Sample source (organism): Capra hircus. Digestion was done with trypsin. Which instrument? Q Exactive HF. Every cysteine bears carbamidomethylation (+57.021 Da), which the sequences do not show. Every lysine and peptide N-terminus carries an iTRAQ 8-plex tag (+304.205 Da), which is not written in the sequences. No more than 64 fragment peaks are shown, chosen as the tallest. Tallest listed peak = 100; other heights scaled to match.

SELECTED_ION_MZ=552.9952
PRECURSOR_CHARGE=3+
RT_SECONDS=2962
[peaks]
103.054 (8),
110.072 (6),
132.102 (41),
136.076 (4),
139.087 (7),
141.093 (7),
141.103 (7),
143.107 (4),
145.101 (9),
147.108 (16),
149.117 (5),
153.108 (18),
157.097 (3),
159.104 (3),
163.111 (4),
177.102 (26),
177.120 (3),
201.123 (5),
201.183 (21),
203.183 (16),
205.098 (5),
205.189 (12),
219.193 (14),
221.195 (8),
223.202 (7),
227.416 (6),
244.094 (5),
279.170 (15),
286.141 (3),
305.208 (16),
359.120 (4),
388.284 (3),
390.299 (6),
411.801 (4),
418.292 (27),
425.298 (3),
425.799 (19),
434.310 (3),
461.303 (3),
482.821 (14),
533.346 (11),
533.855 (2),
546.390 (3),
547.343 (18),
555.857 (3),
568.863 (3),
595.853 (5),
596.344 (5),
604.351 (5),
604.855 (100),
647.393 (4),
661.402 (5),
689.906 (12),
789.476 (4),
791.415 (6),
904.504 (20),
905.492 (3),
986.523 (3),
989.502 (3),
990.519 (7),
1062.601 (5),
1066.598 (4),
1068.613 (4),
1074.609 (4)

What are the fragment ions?
m/z 132.102: y1
m/z 279.170: y2
m/z 418.292: b1
m/z 425.799: b2++
m/z 482.821: b3++
m/z 547.343: b4++
m/z 604.855: b5++
m/z 661.402: b6++
m/z 689.906: b7++
m/z 595.853: b5-H2O++
m/z 596.344: b5-NH3++
m/z 390.299: a1
m/z 177.102: GF-CO internal
m/z 205.098: GF internal
m/z 244.094: NE internal
m/z 359.120: NED internal
m/z 791.415: KNED internal
m/z 305.208: intact tag

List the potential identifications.
LKNEDLGFL
Estimated confidence: 99%
Next best: none in contention

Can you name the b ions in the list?
b1, b2, b3, b4, b5, b6 and b7.

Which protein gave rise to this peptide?
Complement factor B (A0A8C2S4V6), residues 781 to 789 (shared; other genes: 2).

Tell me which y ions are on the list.
y1 and y2.